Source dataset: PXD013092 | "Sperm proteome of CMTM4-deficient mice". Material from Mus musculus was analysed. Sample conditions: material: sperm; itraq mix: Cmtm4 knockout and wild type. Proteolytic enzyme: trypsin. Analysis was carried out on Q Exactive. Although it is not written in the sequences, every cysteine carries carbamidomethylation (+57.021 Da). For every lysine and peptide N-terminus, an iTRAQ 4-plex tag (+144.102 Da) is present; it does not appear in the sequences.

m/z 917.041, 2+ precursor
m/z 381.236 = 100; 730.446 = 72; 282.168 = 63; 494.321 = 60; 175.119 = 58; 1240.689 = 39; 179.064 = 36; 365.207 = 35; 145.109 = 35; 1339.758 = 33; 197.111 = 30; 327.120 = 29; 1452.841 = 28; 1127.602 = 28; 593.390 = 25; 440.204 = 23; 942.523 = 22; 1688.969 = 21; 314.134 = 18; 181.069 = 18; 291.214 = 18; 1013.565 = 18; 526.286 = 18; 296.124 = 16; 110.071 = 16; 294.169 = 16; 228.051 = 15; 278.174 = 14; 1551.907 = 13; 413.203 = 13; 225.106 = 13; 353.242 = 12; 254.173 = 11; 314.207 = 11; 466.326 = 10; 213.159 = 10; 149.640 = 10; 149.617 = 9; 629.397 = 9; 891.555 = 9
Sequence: HVIVLNAPDTVLIER
Assignment confidence: 0.99
Modified residues: only the fixed ones; Explained intensity: 72%; Bond coverage: 10 of 14
Annotated peaks:
b2+: 381.24
y6+: 730.45
b1+: 282.17
b3+: 494.32
y1+: 175.12
y11+: 1240.69
whole tag: 145.11
y12+: 1339.76
y13+: 1452.84
y10+: 1127.60
b4+: 593.39
y8+: 942.52
int. PDT: 314.13
y9+: 1013.57
int. PDTVL: 526.29
int. PDT-H2O: 296.12
immonium H: 110.07
y14+: 1551.91
int. PDTV: 413.20
a2+: 353.24
a1+: 254.17
int. TVL: 314.21
a3+: 466.33
int. VI: 213.16
y5+: 629.40
b7+: 891.56